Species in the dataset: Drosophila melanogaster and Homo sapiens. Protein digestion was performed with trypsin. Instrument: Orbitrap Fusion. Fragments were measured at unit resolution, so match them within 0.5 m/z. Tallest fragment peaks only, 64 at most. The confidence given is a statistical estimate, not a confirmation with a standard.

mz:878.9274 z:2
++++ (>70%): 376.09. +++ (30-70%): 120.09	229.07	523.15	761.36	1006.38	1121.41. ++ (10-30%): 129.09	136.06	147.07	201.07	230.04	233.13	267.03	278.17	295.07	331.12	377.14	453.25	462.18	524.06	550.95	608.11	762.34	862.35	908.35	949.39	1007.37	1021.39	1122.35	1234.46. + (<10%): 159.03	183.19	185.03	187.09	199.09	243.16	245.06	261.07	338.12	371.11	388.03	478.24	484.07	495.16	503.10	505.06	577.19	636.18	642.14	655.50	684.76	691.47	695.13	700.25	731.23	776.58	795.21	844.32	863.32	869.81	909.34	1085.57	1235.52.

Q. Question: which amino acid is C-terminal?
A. Residue: lysine (K).

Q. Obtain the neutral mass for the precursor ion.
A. The calculation (m/z − 1.00728) × 2 returns 1755.840 Da.

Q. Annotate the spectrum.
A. y1 = 147.07 | y2 = 278.17 | y4 = 462.18 | y5 = 577.19 | y7 = 761.36 | y8 = 862.35 | y9 = 949.39 | y10 = 1006.38 | y11 = 1121.41 | y12 = 1234.46 | y13²⁺ = 691.47 | b2 = 229.07 | b3 = 376.09 | b4 = 523.15 | b5 = 636.18 | y1-H2O = 129.09 | y2-NH3 = 261.07 | y8-H2O = 844.32 | a2 = 201.07 | a4 = 495.16 | parent-H2O²⁺ = 869.81 | immonium F = 120.09 | b3 iso1 = 377.14 | b4 iso1 = 524.06 | y7 iso1 = 762.34 | y8 iso1 = 863.32 | y10 iso1 = 1007.37 | y11 iso1 = 1122.35 | y12 iso1 = 1235.52

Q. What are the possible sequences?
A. DLFFIDGSTPSDAIMK
Match probability: 99%
Other contenders: -